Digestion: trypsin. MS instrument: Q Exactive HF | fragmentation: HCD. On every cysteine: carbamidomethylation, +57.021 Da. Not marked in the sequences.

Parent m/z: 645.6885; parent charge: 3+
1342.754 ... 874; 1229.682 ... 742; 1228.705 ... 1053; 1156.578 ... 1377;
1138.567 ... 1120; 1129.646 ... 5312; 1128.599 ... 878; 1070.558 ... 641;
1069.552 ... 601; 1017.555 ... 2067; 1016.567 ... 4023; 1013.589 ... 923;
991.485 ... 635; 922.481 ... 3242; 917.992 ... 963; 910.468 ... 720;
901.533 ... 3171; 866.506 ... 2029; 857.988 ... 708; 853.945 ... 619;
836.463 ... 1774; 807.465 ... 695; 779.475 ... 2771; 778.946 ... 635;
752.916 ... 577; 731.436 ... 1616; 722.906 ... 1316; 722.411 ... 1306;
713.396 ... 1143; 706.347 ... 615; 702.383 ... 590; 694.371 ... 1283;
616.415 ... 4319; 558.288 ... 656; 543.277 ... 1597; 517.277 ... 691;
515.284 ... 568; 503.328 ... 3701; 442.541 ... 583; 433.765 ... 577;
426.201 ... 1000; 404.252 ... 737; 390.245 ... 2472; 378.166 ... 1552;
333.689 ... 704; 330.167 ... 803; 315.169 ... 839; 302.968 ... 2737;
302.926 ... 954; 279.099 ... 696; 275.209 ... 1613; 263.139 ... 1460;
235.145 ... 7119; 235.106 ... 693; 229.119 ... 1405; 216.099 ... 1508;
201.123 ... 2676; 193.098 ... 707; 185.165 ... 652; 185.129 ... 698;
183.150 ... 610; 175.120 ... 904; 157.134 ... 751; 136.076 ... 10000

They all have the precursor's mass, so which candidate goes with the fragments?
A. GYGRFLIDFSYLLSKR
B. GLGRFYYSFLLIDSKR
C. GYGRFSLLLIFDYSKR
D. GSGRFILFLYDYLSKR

Option: A; peptide: GYGRFLIDFSYLLSKR. Matched ions (b and y): 15 for A, 4 for B, 3 for C and 3 for D.

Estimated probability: 0.99
Fragment assignments:
immonium Y	136.076
y_5	616.415
y_4	503.328
b_8	922.481
y_6	779.475
y_3	390.245
y_7	866.506
b_10	1156.578
b_6	694.371
b_10-H2O	1138.567
y_8	1013.589
y_1	175.120
y_9	1128.599
y_14++	857.988
a_2	193.098
b_7	807.465
b_9 isotope	1070.558
b_9	1069.552
y_7++	433.765